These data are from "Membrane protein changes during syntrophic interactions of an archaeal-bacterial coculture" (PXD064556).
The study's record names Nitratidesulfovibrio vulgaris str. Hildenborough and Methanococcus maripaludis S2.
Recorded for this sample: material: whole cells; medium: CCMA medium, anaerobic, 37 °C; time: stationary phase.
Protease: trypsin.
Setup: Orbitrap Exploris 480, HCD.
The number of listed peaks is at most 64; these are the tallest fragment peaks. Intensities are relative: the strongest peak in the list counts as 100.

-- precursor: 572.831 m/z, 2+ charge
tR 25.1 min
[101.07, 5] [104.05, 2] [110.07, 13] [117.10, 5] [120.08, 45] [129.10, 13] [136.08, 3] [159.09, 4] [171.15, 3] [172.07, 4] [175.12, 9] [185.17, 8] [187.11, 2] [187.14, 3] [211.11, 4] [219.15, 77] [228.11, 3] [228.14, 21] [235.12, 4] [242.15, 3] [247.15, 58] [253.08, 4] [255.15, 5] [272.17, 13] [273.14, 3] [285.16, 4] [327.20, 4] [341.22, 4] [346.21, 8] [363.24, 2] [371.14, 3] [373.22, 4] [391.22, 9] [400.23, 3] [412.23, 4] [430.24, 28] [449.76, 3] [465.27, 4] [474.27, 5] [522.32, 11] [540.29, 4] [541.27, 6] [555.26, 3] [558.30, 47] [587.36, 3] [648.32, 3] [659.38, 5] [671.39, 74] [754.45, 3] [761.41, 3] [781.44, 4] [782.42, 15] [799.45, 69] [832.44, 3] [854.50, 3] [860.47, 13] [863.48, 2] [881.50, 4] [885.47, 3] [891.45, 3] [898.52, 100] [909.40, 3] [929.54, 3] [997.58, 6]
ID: FVVQLQGTPR
Confidence in the match: firm
Elemental formula: C52H85N15O14
Calculated monoisotopic mass: 1143.6400 Da
Bond coverage: 9 of 9
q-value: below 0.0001
Source protein: Ech hydrogenase, subunit EchF, putative (DVU_0429, Q72EY9)
Location: 102-111
Precursor neutral mass: 1143.647 Da
Ions assigned: 175.12 [y1]; 272.17 [y2]; 373.22 [y3]; 430.24 [y4]; 558.30 [y5]; 671.39 [y6]; 799.45 [y7]; 400.23 [y7 2+]; 898.52 [y8]; 449.76 [y8 2+]; 997.58 [y9]; 247.15 [b2]; 346.21 [b3]; 474.27 [b4]; 587.36 [b5]; 255.15 [y2-NH3]; 412.23 [y4-H2O]; 540.29 [y5-H2O]; 541.27 [y5-NH3]; 781.44 [y7-H2O]; 782.42 [y7-NH3]; 391.22 [y7-H2O 2+]; 881.50 [y8-NH3]; 219.15 [a2]; 228.14 [internal VQ]; 242.15 [internal QL]; 341.22 [internal VQL]; 101.07 [imm(Q)]; 120.08 [imm(F)]
Another precursor seems to contribute: LVNWEKVENFRQNAMNPEHPHIR, 5+, precursor 572.49. Ions: 327.20 [b3]; 522.32 [y4]; 659.38 [y5]; 885.47 [y7]